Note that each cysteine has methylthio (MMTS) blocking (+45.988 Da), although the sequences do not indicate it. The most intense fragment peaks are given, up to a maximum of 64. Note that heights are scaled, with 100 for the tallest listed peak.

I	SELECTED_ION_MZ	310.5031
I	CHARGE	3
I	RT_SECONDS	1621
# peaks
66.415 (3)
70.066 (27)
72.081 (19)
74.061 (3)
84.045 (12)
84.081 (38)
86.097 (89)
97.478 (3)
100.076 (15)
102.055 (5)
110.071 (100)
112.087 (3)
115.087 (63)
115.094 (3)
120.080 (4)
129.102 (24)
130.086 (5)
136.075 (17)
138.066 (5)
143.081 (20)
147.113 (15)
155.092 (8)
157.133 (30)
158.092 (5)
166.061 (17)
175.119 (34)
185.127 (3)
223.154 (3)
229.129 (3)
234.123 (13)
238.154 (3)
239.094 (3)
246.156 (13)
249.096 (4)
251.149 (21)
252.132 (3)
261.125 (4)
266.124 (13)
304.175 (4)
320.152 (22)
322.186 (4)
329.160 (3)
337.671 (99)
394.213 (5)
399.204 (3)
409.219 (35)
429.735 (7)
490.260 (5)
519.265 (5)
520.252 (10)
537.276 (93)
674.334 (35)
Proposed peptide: AAIHQYAR
Certainty: firm, 99%
Matched intensity: 74%
Cleavages seen: 7 of 7
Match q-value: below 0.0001
Protein's organism: Saccharomyces cerevisiae
Residues the ladder does not order: none
Explained peaks:
immonium Q-NH3 84.05
immonium L/I 86.10
immonium H 110.07
immonium R-NH3 112.09
a2 115.09
immonium Y 136.08
b2 143.08
int AI-CO 157.13
y1-NH3 158.09
y1 175.12
int AI 185.13
int IH-CO 223.15
y2-NH3 229.13
b3-H2O 238.15
y2 246.16
int IH 251.15
int HQ 266.12
int AIH 322.19
y5-NH3²⁺ 329.16
y5²⁺ 337.67
y6²⁺ 394.21
y3 409.22
y7²⁺ 429.74
y4-H2O 519.27
y4-NH3 520.25
y4 537.28
y5 674.33

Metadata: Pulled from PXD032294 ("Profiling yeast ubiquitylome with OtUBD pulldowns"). Sample from Saccharomyces cerevisiae. Conditions of this sample: material: whole cell lysate, affinity pulldown eluate; medium: YPD; time: mid-exponential phase. Enzyme used for proteolysis: trypsin. MS used: Q Exactive.